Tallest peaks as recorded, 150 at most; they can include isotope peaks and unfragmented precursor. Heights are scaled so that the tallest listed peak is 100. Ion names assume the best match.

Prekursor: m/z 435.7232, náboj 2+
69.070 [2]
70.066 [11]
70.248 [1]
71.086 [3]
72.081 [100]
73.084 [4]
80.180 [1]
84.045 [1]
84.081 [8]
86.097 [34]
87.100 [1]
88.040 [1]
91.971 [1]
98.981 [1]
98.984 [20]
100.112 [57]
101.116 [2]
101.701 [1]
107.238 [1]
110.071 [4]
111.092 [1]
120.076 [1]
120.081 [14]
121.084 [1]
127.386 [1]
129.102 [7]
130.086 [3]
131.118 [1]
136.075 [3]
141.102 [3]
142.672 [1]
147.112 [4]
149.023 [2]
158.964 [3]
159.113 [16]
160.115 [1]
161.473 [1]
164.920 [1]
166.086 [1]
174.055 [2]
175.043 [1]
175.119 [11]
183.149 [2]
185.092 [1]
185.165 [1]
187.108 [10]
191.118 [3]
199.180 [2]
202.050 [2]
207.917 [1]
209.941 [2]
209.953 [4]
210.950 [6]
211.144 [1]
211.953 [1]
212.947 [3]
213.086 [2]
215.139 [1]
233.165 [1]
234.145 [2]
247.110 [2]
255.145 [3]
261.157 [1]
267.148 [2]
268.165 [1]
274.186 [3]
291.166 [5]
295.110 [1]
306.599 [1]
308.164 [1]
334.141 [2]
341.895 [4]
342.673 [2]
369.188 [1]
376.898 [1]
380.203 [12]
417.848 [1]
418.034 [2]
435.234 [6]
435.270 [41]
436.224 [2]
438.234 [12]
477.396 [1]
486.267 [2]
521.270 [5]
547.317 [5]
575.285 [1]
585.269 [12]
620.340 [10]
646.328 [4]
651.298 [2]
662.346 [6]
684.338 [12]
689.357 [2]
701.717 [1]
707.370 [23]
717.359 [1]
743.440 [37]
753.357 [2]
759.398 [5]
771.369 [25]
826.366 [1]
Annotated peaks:
m/z 147.112: y(1)
m/z 234.145: y(2)
m/z 291.166: y(3)
m/z 438.234: y(4)
m/z 585.269: y(5)
m/z 684.338: y(6)
m/z 342.673: y(6)(2+)
m/z 771.369: y(7)
m/z 187.108: b(2)
m/z 129.102: y(1)-H2O
m/z 130.086: y(1)-NH3
m/z 521.270: y(5)-CH4SO
m/z 620.340: y(6)-CH4SO
m/z 707.370: y(7)-CH4SO
m/z 753.357: y(7)-H2O
m/z 268.165: b(3)-H2O
m/z 159.113: a(2)
m/z 334.141: int(SVM[Oxidation])
m/z 72.081: immonium V
m/z 84.081: immonium K-NH3
m/z 120.081: immonium F
m/z 73.084: immonium V M+1
m/z 121.084: immonium F M+1
m/z 160.115: a(2) M+1
Hits:
  VSVM[Oxidation]FGSK 0.99
Modifications: oxidation on M4
Formula: C38H63N9O12S
Monoisotopic mass: 869.4317 Da
Mass error: +0.2 ppm
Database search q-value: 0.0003
Source protein: Large ribosomal subunit protein eL21 (rpl21e, A0A060HKS5)
Location: 71-78
Species: Nitrososphaera viennensis
Neutral mass: 869.432 Da
Stretches of unproven order: none

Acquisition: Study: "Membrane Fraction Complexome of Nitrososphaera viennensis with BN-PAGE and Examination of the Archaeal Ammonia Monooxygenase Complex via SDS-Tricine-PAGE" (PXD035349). Sample organism: Nitrososphaera viennensis EN76. Conditions of this sample: strain: EN76; material: membrane fraction; medium: freshwater medium with ammonium chloride and pyruvate; setting: continuous bioreactor culture; extract: n-dodecyl-beta-D-maltoside solubilised membrane proteins, gel bands. The protease here was trypsin. The mass spectrometer used for acquisition was Q Exactive HF. Note that fragments of known charge are reported as if singly charged.